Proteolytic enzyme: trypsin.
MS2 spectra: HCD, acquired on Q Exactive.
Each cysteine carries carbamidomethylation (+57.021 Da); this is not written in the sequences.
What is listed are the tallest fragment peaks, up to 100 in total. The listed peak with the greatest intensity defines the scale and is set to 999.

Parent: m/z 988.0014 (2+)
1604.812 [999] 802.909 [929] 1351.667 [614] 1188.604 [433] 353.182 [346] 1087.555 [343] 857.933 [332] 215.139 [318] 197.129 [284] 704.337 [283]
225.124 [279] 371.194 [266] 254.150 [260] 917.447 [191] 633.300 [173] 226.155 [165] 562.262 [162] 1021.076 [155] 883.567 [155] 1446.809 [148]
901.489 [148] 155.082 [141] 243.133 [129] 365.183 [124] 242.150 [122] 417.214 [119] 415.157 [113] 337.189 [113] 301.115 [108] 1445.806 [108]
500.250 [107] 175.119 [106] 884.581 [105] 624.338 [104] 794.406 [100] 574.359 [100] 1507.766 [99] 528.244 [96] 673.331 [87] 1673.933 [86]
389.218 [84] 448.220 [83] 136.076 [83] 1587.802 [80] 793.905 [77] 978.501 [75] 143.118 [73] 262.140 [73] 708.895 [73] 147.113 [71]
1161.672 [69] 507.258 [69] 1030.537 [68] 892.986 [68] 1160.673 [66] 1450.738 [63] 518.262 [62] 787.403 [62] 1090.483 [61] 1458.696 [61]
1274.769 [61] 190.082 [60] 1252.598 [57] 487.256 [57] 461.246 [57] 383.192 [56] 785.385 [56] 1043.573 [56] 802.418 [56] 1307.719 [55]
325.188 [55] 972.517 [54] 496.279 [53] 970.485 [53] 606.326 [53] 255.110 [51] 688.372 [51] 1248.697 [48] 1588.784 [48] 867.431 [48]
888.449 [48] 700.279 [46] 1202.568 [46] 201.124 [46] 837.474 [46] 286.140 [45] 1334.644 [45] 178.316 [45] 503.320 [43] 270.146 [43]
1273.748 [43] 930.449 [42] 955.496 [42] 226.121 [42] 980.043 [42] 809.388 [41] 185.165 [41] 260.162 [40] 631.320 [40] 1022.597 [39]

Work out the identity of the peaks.
147.113 [y1] | 262.140 [y2] | 448.220 [y3] | 562.262 [y4] | 633.300 [y5] | 704.337 [y6] | 917.447 [y8] | 1030.537 [y9] | 1087.555 [y10] | 1188.604 [y11] | 1351.667 [y12] | 1450.738 [y13] | 1507.766 [y14] | 1604.812 [y15] | 802.909 [y15++] | 243.133 [b2] | 371.194 [b3] | 624.338 [b6] | 787.403 [b7] | 888.449 [b8] | 1334.644 [y12-NH3] | 793.905 [y15-H2O++] | 857.933 [y16-H2O++] | 225.124 [b2-H2O] | 353.182 [b3-H2O] | 507.258 [b5-H2O] | 606.326 [b6-H2O] | 215.139 [a2] | 155.082 [internal-PG] | 226.121 [internal-QP] | 242.150 [internal-IQ] | 254.150 [internal-PGV] | 417.214 [internal-PGVY] | 518.262 [internal-PGVYT] | 136.076 [immonium Y] | 794.406 [y15-H2O++ 13C]

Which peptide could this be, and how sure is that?
EIQPGVYTGLNVAANWDK - 99%

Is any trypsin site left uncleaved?
Missed cleavages: none.

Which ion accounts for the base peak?
The identity of the m/z 1604.812 peak is y15: the last 15 residues (PGVYTGLNVAANWDK), charge 1+.

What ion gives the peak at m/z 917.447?
The ion y8 gives the peak at m/z 917.447; it corresponds to the last 8 residues (NVAANWDK), charge 1+.